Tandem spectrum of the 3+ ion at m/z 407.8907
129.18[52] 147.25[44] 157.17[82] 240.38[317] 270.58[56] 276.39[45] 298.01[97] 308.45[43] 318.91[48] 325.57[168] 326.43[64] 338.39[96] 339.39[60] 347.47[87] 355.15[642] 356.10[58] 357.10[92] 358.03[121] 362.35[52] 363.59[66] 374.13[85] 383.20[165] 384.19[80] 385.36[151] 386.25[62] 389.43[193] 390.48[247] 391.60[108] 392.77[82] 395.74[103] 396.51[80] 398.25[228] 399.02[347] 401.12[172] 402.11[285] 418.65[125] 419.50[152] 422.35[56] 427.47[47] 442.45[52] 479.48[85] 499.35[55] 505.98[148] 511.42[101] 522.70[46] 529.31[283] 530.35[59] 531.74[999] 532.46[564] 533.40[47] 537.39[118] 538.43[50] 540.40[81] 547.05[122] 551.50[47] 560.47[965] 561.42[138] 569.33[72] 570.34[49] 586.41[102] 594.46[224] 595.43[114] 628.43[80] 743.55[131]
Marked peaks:
- y1, 147.25
- y3, 422.35
- y4, 594.46
- y4²⁺, 298.01
- y5²⁺, 347.47
- y7²⁺, 419.50
- b3, 385.36
- b4, 442.45
- b5, 529.31
- b6, 628.43
- b7²⁺, 401.12
- p-H2O³⁺, 402.11
- b5+i, 530.35
- y4+i, 595.43
Possible peptides: {"RLDGSVD[+57.0215]FKK": "55%", "RLDGSVDFK[+57.0215]K": "10%"}
The peaks do not settle the modification site.

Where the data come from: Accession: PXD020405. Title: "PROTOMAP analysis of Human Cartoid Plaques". In terms of species, the sample is from Homo sapiens. Experimental condition: material: carotid atherosclerotic plaque tissue; clinical group: carotid atherosclerosis; method: SDS-PAGE in-gel tryptic digest, label-free LC-MS/MS; fraction: gel band 1. The peptides come from proteins digested with trypsin. The fragmentation method was CID. Fragment tolerance: 0.5 m/z.